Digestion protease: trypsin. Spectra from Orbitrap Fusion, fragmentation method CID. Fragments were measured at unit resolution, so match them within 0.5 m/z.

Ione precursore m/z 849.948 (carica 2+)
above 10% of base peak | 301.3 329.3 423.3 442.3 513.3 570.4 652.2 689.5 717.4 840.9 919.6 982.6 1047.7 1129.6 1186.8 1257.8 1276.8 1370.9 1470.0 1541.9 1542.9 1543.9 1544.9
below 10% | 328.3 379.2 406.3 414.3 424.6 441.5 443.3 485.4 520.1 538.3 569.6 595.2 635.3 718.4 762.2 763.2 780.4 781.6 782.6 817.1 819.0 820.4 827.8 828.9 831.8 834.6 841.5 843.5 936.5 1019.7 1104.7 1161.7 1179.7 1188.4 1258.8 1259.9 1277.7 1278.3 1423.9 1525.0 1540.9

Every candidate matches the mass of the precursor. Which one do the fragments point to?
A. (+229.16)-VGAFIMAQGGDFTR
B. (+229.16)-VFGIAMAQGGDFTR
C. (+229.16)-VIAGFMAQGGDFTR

Final answer: C, (+229.16)-VIAGFMAQGGDFTR.

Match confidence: 99%
Interpreted peaks: 301.3 [a1] | 329.3 [b1] | 406.3 [y3-NH3] | 414.3 [a2] | 423.3 [y3] | 442.3 [b2] | 443.3 [b2 M+1] | 485.4 [a3] | 513.3 [b3] | 538.3 [y4] | 570.4 [b4] | 595.2 [y5] | 635.3 [y6-NH3] | 652.2 [y6] | 689.5 [a5] | 717.4 [b5] | 718.4 [b5 M+1] | 780.4 [y7] | 781.6 [y7 M+1] | 820.4 [a6] | 840.9 [precursor-H2O(2+)] | 919.6 [b7] | 982.6 [y9] | 1019.7 [a8] | 1047.7 [b8] | 1104.7 [b9] | 1129.6 [y10] | 1161.7 [b10] | 1186.8 [y11] | 1257.8 [y12] | 1258.8 [y12 M+1] | 1276.8 [b11] | 1277.7 [b11 M+1] | 1370.9 [y13] | 1423.9 [b12] | 1525.0 [b13]